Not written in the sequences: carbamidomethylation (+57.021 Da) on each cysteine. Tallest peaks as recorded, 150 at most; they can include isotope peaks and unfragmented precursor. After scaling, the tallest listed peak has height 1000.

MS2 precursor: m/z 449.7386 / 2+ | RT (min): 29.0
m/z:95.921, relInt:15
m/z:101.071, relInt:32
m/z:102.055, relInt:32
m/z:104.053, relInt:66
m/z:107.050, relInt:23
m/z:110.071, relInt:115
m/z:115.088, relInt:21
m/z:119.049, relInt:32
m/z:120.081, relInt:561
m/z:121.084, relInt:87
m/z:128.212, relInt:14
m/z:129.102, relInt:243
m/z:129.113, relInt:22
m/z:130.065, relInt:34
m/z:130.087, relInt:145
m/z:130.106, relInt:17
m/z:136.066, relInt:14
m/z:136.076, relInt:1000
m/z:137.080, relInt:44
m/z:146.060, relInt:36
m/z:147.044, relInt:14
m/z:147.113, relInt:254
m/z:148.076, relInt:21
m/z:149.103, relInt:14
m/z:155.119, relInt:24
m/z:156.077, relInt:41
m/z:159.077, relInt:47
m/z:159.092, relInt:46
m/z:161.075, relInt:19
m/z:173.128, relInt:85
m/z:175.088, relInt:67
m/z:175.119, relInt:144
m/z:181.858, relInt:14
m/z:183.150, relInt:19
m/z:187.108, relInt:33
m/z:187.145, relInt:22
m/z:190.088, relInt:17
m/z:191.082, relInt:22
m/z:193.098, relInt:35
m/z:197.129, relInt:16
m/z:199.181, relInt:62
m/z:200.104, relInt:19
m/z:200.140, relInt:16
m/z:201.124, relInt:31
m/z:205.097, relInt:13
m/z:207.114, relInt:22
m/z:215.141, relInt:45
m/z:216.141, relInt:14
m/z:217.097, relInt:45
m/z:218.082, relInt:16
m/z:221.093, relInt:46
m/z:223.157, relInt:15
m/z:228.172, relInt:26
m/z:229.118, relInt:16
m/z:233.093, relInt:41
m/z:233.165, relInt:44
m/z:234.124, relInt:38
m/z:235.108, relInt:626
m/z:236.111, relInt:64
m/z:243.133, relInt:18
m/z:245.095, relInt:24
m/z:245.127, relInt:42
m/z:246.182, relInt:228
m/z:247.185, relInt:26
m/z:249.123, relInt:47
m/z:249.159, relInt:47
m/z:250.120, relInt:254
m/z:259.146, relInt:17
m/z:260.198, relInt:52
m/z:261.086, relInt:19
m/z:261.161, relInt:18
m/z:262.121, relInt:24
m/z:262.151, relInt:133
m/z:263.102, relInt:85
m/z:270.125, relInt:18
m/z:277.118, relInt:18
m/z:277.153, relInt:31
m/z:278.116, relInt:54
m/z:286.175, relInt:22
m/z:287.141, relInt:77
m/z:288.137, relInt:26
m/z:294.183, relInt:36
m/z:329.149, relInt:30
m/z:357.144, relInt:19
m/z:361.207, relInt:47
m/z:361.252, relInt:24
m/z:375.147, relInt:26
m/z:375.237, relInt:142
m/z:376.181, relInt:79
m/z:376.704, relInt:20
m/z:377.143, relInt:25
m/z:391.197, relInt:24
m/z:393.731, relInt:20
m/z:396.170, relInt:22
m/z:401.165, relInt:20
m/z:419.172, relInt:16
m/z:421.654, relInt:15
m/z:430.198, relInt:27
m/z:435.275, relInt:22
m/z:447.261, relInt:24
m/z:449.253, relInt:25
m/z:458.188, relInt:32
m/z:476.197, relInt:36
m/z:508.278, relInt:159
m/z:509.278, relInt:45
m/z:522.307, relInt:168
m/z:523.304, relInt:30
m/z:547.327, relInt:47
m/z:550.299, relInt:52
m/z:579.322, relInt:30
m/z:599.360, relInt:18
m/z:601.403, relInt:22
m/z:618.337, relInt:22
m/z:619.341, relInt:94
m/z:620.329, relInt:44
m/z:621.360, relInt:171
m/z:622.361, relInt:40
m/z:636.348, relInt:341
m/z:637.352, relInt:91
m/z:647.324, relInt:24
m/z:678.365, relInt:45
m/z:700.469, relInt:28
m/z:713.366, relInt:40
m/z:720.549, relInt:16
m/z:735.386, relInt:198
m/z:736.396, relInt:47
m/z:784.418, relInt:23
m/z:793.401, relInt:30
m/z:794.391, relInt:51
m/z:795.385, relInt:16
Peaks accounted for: 136.076 is imm(Y) | 120.081 is imm(F) | 147.113 is y1 | 250.120 is a2 | 129.102 is y1-18 | 246.182 is y2 | 621.360 is y5 | 508.278 is y4 | 130.087 is y1-17 | 121.084 is imm(F) isotope | 278.116 is b2 | 361.207 is y3 | 509.278 is y4 isotope | 137.080 is imm(Y) isotope | 622.361 is y5 isotope | 247.185 is y2 isotope | 228.172 is y2-18 | 391.197 is b3 | 784.418 is y6 | 261.086 is b2-17
Possible identities:
* NYLFDVK [more likely than not, 75%]
* NYIFDVK [less likely, 20%]
These differ only by I and L, which have the same mass.

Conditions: Sample details: organism: Plasmodium falciparum; strain: NF54; extract: streptavidin pull-down of biotinylated proteins; method: nanoLC-MS/MS Orbitrap Exploris 480 DDA positive mode. Proteolytic enzyme: trypsin. Fragmentation technique: HCD.